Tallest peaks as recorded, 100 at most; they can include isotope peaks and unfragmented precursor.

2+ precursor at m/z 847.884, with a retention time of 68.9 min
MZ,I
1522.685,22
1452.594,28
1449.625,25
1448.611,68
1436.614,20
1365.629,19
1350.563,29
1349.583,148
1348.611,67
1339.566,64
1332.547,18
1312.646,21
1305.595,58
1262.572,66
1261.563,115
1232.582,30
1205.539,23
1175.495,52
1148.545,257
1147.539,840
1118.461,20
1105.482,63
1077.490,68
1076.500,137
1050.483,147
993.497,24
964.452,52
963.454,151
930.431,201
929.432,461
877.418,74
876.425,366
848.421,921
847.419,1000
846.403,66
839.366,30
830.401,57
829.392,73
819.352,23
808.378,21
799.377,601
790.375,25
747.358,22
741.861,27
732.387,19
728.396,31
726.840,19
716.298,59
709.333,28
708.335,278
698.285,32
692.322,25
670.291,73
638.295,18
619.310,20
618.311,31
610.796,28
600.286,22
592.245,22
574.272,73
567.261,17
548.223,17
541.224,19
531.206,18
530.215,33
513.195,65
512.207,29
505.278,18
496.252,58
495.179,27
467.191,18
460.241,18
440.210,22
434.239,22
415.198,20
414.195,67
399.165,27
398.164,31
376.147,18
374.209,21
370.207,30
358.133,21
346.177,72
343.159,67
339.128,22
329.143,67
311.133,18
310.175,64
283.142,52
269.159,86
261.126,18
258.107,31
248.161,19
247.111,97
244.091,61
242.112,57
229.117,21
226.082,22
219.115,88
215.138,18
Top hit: ATSSSNPSSPAPDWYK, probability 99%
PTMs: none; Chemical formula: C74H107N19O27; Intensity explained: 33%; Cleavages seen: 10 of 15; Protein: Transcriptional regulator ATRX (ATRX, P46100); Residues: 1988-2003; Organism: Homo sapiens; Order not fixed by the main ion series: A1-T2, P10-A11, P12-D13, Y15-K16
Peaks accounted for: 242.112 [b3-H2O] | 310.175 [y2] | 329.143 [b4-H2O] | 343.159 [internal SSPA] | 376.147 [internal SSSN] | 399.165 [internal PDW] | 440.210 [internal PSSPA] | 496.252 [y3] | 530.215 [b6-H2O] | 531.206 [b6-NH3] | 548.223 [b6] | 574.272 [y10++] | 708.335 [y5] | 709.333 [y5 M+1] | 819.352 [b9] | 839.366 [precursor-NH3++] | 876.425 [y7] | 963.454 [y8] | 964.452 [y8 M+1] | 1050.483 [y9] | 1147.539 [y10] | 1148.545 [y10 M+1] | 1261.563 [y11] | 1262.572 [y11 M+1] | 1348.611 [y12] | 1522.685 [y14]

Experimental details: The sample under study is from Homo sapiens. Proteins were cut into peptides with trypsin. Ion dissociation was performed by HCD.